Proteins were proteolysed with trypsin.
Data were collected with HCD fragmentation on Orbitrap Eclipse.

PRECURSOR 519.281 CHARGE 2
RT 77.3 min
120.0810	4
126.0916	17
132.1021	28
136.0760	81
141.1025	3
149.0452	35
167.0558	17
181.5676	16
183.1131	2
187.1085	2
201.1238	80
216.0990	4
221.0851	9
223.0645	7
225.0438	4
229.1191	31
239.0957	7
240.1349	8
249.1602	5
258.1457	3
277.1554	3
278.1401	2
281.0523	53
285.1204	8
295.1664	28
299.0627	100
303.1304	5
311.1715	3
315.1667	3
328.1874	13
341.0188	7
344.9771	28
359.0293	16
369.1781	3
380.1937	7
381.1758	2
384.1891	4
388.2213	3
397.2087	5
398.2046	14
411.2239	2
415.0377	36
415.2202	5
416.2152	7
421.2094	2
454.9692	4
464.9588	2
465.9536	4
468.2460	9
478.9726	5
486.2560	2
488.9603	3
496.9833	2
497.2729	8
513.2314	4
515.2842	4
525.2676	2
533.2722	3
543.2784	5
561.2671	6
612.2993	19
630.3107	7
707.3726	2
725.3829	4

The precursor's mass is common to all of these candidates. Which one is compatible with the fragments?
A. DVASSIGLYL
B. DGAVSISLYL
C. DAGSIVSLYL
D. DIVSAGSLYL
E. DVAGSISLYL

Answer D: DIVSAGSLYL. Totals of matched b and y ions: 3 for A, 4 for B, 4 for C, 8 for D and 4 for E.

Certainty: confident
Peak identities: 132.1021 y1; 136.0760 imm(Y); 201.1238 a2; 216.0990 int SAG; 229.1191 b2; 240.1349 int VSA-H2O; 258.1457 int VSA; 277.1554 y2-H2O; 295.1664 y2; 303.1304 int SAGS; 315.1667 int VSAG; 328.1874 b3; 397.2087 b4-H2O; 415.2202 b4; 421.2094 int GSLY; 468.2460 b5-H2O; 486.2560 b5; 515.2842 a6; 525.2676 b6-H2O; 543.2784 b6; 612.2993 b7-H2O; 630.3107 b7; 725.3829 b8-H2O